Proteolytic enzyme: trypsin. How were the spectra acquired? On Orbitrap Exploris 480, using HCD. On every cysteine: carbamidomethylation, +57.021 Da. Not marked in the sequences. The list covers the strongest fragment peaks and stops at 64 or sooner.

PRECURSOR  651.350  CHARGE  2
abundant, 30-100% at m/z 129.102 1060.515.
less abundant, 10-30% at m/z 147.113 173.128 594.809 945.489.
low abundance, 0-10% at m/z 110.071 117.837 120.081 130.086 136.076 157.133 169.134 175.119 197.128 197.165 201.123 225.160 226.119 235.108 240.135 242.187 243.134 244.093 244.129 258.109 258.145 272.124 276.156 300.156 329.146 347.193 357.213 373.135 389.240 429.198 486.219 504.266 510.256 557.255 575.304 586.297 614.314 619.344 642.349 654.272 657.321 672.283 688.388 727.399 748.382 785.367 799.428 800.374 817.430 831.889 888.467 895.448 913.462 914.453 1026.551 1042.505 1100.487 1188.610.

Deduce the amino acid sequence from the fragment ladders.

The precursor m/z of 651.350 at charge 2+ translates to a neutral mass of 1300.685 Da.

y-ion ladder, read starting at the C-terminus, from H2O plus a proton (19.018):
y1 147.113: +128.095 = K
y2 276.156: +129.043 = E
y3 389.240: +113.084 = L/I
y4 504.266: +115.026 = D
y5 575.304: +71.038 = A
y6 688.388: +113.084 = L/I
y7 817.430: +129.042 = E
y8 888.467: +71.037 = A
y9 945.489: +57.022 = G
y10 1060.515: +115.026 = D
y11 1188.610: +128.095 = K
Remainder from the last y ion to MH+: 113.08 = L/I

b series from the N-terminal end, starting value H+ (1.007):
b2 242.187: +241.180 = maybe K + L/I; order not shown
b3 357.213: +115.026 = D
b ion 614.314: +257.101 = maybe A + W, or C(+57.02) + P, or E + Q; order not shown
b ion 727.399: +113.085 = L/I
b ion 913.462: +186.063 = maybe W, or A + D, or E + G; order not shown
b ion 1026.551: +113.089 = L/I
Interval from the last b ion to the full peptide (MH+ less H2O): 257.13 = maybe A + W, or E + K, or R + T; order not shown

It matches LKDGAELADIEK, which is 1300.687 Da by calculation. These steps cannot tell L from I.

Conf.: 99%
Annotation: 129.102 -> y1-H2O, 1060.515 -> y10, 594.809 -> y11(2+), 945.489 -> y9, 147.113 -> y1, 242.187 -> b2, 389.240 -> y3, 575.304 -> y5, 913.462 -> b9, 258.145 -> y2-H2O, 504.266 -> y4, 688.388 -> y6, 130.086 -> y1-NH3, 276.156 -> y2, 817.430 -> y7, 357.213 -> b3, 373.135 -> internal DGAE, 1042.505 -> y10-H2O, 888.467 -> y8, 614.314 -> b6, 429.198 -> internal ELAD, 244.093 -> internal DGA, 586.297 -> y11-NH3(2+), 225.160 -> b2-NH3, 244.129 -> internal KD, 243.134 -> internal EL, 1188.610 -> y11, 727.399 -> b7, 258.109 -> internal GAE, 300.156 -> internal LAD, 642.349 -> p-H2O(2+), 1026.551 -> b10, 895.448 -> b9-H2O